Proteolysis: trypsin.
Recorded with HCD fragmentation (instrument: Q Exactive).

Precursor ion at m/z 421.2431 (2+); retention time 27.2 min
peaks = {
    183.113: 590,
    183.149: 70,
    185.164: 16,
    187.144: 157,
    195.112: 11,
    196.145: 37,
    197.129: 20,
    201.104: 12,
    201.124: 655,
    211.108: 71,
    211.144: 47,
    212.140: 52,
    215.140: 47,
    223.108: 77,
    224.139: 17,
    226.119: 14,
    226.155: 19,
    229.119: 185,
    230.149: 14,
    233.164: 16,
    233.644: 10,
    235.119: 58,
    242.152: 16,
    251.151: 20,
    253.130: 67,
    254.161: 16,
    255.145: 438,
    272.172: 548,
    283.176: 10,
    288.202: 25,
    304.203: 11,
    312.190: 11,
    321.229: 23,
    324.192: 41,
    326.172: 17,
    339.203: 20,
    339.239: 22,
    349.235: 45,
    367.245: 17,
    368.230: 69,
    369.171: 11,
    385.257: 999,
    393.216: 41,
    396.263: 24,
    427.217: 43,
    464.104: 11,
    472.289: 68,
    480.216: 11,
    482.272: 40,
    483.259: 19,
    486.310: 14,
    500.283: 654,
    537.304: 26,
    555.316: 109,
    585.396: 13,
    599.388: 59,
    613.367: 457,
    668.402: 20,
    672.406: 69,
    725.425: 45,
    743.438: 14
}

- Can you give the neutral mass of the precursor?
  Taking the proton mass 1.00728 off the m/z and then multiplying by 2 gives 840.472 Da.

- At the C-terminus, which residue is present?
  R, arginine.

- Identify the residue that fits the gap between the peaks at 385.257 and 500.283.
  gap=115.026; residue=aspartate (D); residue mass=115.027

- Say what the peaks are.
  183.15 -> int(IP-CO), 201.12 -> a2, 211.11 -> b2-H2O, 211.14 -> int(IP), 229.12 -> b2, 254.16 -> y2-H2O, 255.15 -> y2-NH3, 272.17 -> y2, 324.19 -> b3-H2O, 326.17 -> int(DIP), 367.25 -> y3-H2O, 368.23 -> y3-NH3, 385.26 -> y3, 482.27 -> y4-H2O, 483.26 -> y4-NH3, 500.28 -> y4, 613.37 -> y5

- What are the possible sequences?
  #1 EVLDIPR: very strong, 98%

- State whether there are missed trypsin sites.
  Zero missed sites.